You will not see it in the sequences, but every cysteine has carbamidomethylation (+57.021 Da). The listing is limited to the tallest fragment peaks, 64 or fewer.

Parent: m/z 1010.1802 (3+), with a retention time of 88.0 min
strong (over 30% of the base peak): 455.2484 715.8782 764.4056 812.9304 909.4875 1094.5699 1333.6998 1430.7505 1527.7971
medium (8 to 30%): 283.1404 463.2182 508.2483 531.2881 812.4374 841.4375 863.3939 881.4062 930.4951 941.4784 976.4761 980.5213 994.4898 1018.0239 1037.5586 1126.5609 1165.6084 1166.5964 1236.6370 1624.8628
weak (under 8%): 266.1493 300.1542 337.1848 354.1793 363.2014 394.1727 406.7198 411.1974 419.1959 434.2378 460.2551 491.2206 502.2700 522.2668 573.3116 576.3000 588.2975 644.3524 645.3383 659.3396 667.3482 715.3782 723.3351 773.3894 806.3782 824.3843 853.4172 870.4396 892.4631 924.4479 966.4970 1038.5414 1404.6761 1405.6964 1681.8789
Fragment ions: 266.1493 int(PPA), 283.1404 int(PAN), 300.1542 b3, 337.1848 int(PPAA), 354.1793 int(PANA), 363.2014 int(PPPA), 406.7198 y8²⁺, 411.1974 int(PANAG), 419.1959 int(LM[Oxidation]TG), 434.2378 int(PPPAA), 455.2484 y9²⁺, 460.2551 int(PPPPA), 463.2182 b4, 502.2700 y4, 508.2483 int(PANAGP), 531.2881 int(PPPPAA), 573.3116 y5, 576.3000 b5, 644.3524 y6, 659.3396 b6-CH4SO, 667.3482 y15²⁺, 715.3782 y7, 715.8782 y16²⁺, 723.3351 b6, 764.4056 y17²⁺, 806.3782 b7-H2O, 812.4374 y8, 812.9304 y18²⁺, 824.3843 b7, 841.4375 y19²⁺, 853.4172 a8, 863.3939 b8-H2O, 881.4062 b8, 892.4631 y9-NH3, 909.4875 y9, 930.4951 b9-CH4SO, 966.4970 a9, 976.4761 b9-H2O, 980.5213 y10, 994.4898 b9, 1018.0239 y23²⁺, 1037.5586 y11, 1094.5699 y12, 1165.6084 y13, 1236.6370 y14, 1333.6998 y15, 1404.6761 b14, 1430.7505 y16, 1527.7971 y17, 1624.8628 y18, 1681.8789 y19
Proposed peptide: AVEYLM[Oxidation]TGIPANAGPPPPAAGGAPPAAAQAQR
Reliability: secure, 99%
Mods: oxidation on M6; Elemental formula: C133H210N38O41S; Intensity explained: 91%; Cleavages seen: 23 of 31; From protein: Ubiquitin receptor RAD23 (CHLRE_08g366400v5, A0A2K3DGX6); Protein positions: 187-218; Taxon: Chlamydomonas reinhardtii; Residues the ladder does not order: A1-E3, P10-A13, Q29-R32

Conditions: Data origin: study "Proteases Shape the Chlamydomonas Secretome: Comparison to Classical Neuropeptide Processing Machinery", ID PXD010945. Organism of origin: Chlamydomonas reinhardtii. Recorded for this sample: material: soluble secretome of mating gametes; extract: SDS-PAGE gel slice, tryptic digest. Cleavage enzyme: trypsin. The measurements were made on Orbitrap Fusion.